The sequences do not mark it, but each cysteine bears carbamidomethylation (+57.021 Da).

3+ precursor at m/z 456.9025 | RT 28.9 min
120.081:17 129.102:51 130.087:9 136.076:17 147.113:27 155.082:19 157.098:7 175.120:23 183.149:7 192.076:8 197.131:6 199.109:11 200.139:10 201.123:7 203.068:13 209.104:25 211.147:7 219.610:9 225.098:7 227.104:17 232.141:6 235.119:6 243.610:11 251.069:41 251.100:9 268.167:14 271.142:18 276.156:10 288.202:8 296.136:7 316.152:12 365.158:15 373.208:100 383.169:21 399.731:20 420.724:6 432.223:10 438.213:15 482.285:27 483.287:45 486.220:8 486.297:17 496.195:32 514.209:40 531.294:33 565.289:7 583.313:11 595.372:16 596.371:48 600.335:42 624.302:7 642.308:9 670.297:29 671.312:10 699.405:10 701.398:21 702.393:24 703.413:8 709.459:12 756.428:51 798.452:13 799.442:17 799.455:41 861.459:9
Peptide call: AHSSMVGVNLPQ[Deamidated]K
How sure: 99%
Modifications: deamidation on Q12
Calculated monoisotopic mass: 1367.6867 Da
Error: -0.8 ppm
Bond coverage: 11 of 12
Source protein: Phosphoglycerate kinase 1 (PGK1, P00558)
Observed mass: 1367.686 Da
Order not shown by the fragments: A1-H2
Ions assigned:
- 373.208: y3
- 756.428: y7
- 129.102: y1-H2O
- 600.335: y5
- 514.209: b5
- 496.195: b5-H2O
- 670.297: b7
- 147.113: y1
- 209.104: b2
- 383.169: b4
- 271.142: int. GVN
- 486.297: y4
- 365.158: b4-H2O
- 583.313: y5-NH3
- 276.156: y2
- 699.405: y6
- 130.087: y1-NH3
- 642.308: a7
- 296.136: b3

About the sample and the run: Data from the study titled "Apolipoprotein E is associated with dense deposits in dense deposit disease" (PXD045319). This one is from Homo sapiens. Peptides were produced with trypsin as the protease.